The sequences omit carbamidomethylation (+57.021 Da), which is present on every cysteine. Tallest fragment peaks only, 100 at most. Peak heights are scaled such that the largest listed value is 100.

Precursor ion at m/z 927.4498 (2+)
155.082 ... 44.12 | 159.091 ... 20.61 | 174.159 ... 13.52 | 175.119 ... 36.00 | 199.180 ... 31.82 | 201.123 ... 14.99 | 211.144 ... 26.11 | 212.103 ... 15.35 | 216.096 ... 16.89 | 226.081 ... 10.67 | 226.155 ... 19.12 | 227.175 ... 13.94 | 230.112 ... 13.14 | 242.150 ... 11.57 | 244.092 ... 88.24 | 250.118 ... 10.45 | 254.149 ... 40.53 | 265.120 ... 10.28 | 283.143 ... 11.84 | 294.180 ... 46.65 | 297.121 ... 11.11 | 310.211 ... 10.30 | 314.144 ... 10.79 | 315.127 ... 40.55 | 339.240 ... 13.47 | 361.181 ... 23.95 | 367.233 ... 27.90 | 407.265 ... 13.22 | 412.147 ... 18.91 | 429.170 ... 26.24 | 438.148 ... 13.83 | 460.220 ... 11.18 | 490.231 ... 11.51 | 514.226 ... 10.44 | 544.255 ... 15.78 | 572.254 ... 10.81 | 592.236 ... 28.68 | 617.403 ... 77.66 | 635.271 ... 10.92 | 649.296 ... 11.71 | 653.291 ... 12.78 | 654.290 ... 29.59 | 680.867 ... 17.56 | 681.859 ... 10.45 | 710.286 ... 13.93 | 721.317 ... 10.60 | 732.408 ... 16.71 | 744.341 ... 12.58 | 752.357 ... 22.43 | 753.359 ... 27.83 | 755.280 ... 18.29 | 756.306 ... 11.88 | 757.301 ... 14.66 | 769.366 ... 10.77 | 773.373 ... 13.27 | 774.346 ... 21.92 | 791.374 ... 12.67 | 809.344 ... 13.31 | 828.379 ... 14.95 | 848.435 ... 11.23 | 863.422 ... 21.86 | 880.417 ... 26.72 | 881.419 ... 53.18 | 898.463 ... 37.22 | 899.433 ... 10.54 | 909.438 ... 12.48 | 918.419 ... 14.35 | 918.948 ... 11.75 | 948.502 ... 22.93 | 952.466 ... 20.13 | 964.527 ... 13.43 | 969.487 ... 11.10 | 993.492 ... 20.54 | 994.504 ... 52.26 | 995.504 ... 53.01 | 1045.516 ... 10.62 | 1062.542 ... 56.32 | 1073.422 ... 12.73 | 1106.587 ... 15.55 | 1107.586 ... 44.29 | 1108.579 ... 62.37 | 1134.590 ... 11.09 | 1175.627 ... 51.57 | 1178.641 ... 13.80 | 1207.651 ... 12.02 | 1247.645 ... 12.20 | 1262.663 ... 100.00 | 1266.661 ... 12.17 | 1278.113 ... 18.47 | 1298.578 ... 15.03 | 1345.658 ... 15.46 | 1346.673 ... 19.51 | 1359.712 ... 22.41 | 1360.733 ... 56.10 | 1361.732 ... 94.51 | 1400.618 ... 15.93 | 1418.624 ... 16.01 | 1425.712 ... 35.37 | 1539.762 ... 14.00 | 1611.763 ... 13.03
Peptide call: DQANYSLNTDDPLIFK [firm, 99%]
PTMs: none
Elemental formula: C82H124N20O29
Intensity explained: 30%
Protein: Adenosine deaminase (Ada, G3HLR7)
Location: 286-301
Organism: Cricetulus griseus
What each peak is: y2+ at 294.180; y3+ at 407.265; y5+ at 617.403; y8+ at 948.502; y9+ at 1062.542; y10+ at 1175.627; y11+ at 1262.663; y12+ at 1425.712; y13+ at 1539.762; b2+ at 244.092; b3+ at 315.127; b4+ at 429.170; b5+ at 592.236; y9-NH3+ at 1045.516; b2-H2O+ at 226.081; b3-H2O+ at 297.121; b4-NH3+ at 412.147; b7-H2O+ at 774.346; a2+ at 216.096; int(QAN) at 314.144

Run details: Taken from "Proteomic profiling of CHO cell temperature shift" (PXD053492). The sample analysed here came from Cricetulus griseus. Sample conditions: strain: CHO-K1 (monoclonal antibody producing); material: cells; medium: SFM-II; treatment: temperature shift to 31 °C. enzyme=trypsin. The instrument in this experiment was Orbitrap Eclipse; ions were fragmented by HCD.